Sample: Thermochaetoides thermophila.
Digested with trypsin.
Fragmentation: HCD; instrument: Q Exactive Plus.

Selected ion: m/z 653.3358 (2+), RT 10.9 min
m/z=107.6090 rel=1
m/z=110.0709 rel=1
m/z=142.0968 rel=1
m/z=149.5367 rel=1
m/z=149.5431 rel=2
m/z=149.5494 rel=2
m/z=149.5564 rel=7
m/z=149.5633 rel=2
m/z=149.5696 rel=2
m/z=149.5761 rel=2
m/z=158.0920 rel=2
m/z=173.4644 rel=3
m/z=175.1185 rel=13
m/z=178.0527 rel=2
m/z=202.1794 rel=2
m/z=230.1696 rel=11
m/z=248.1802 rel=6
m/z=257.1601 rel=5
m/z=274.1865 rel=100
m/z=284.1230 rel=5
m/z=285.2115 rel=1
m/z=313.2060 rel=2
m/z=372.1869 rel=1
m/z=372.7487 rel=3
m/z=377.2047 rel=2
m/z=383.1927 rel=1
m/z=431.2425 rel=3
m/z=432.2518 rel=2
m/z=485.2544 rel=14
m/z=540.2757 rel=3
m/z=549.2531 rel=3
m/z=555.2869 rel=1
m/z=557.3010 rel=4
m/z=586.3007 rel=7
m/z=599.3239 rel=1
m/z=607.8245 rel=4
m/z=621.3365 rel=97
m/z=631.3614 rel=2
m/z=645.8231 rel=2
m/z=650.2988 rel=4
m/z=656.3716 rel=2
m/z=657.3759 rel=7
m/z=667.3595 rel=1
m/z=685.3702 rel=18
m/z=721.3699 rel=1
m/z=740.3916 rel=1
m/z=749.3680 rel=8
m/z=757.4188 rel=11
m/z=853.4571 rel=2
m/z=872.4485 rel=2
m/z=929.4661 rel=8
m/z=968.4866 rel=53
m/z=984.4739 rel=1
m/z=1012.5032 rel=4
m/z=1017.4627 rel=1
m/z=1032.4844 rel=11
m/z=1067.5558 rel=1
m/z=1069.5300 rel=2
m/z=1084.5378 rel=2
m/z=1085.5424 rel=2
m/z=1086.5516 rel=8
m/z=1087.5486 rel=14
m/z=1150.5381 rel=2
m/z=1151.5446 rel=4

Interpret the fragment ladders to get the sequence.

The precursor appears at m/z 653.3358 with charge 2+; its neutral mass is 1304.657 Da.

y series, reading in from the C-terminus, initial value water plus a proton (19.018):
y1 175.1185: +156.1007 = R
y2 274.1865: +99.0680 = V
y 557.3010: +283.1145 = perhaps P + W (order unknown)
y 656.3716: +99.0706 = V
y 757.4188: +101.0472 = T
y 872.4485: +115.0297 = D
y 929.4661: +57.0176 = G
The last y ion falls 376.20 short of MH+, which corresponds to M(+15.99) with the terminal +229.16

Starting from a proton (1.007), the b series reads from the N-terminus:
b1 377.2047: +376.1974 = M(+15.99) with the terminal +229.16
b3 549.2531: +172.0484 = perhaps D + G (order unknown)
b4 650.2988: +101.0457 = T
b5 749.3680: +99.0692 = V
b 1032.4844: +283.1164 = perhaps P + W (order unknown)
Taking water and the last b ion from MH+ leaves 255.17 = perhaps R + V (order unknown)

Partial sequence: (+229.16)-M(+15.99)GDTV(283.1164 Da)VR.

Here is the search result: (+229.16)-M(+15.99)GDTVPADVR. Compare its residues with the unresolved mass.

- PAD: calculated 283.117, observed 283.1164
Calculated mass 1304.660 Da; observed 1304.657 Da.

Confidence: 0.99
Matched peaks: 274.19 -> y2, 621.34 -> p-CH4SO++, 968.49 -> b8-CH4SO, 685.37 -> b5-CH4SO, 485.25 -> b3-CH4SO, 175.12 -> y1, 757.42 -> y7, 1032.48 -> b8, 230.17 -> cleaved tag, 929.47 -> y9, 749.37 -> b5, 586.30 -> b4-CH4SO, 284.12 -> PAD internal, 257.16 -> y2-NH3, 557.30 -> y5, 650.30 -> b4, 549.25 -> b3, 540.28 -> y5-NH3, 656.37 -> y6, 158.09 -> y1-NH3, 853.46 -> b7-CH4SO, 377.20 -> b1, 872.45 -> y8, 1067.56 -> b9-CH4SO, 721.37 -> a5, 740.39 -> y7-NH3, 383.19 -> VPAD internal, 372.19 -> y3-NH3